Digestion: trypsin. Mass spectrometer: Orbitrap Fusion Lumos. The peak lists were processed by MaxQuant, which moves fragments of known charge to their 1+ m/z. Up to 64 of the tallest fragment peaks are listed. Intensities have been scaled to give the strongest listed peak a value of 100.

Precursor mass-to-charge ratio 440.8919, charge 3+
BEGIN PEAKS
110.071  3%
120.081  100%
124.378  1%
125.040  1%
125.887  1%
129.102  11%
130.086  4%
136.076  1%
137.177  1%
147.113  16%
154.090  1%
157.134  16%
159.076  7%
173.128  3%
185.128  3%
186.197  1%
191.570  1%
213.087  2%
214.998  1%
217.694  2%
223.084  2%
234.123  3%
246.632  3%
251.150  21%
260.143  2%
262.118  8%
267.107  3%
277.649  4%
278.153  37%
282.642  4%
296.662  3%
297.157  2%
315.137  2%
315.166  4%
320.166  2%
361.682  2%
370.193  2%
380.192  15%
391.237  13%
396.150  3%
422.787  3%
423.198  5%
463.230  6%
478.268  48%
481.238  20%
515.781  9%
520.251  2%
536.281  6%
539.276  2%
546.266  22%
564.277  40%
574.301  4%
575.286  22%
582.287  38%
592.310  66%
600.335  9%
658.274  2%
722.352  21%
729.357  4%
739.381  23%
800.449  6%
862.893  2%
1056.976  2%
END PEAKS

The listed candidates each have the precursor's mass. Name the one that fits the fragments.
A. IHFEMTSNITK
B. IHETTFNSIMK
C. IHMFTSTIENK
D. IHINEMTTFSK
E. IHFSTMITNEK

B: IHETTFNSIMK.

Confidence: high
Peak labels: 120.081 F immonium, 592.310 y5, 478.268 y4, 564.277 b5-H2O, 582.287 b5, 278.153 y2, 739.381 y6, 575.286 y5-NH3, 251.150 b2, 722.352 y6-NH3, 481.238 b4, 147.113 y1, 380.192 b3, 391.237 y3, 129.102 y1-H2O, 262.118 internal-FN, 463.230 b4-H2O, 130.086 y1-NH3, 315.166 internal-NSI, 282.642 b5-H2O++, 729.357 b6, 574.301 y5-H2O, 267.107 internal-HE, 234.123 internal-FN-CO, 110.071 H immonium, 296.662 y5++, 370.193 y6++, 361.682 y6-NH3++, 297.157 internal-NSI-H2O, 260.143 y2-H2O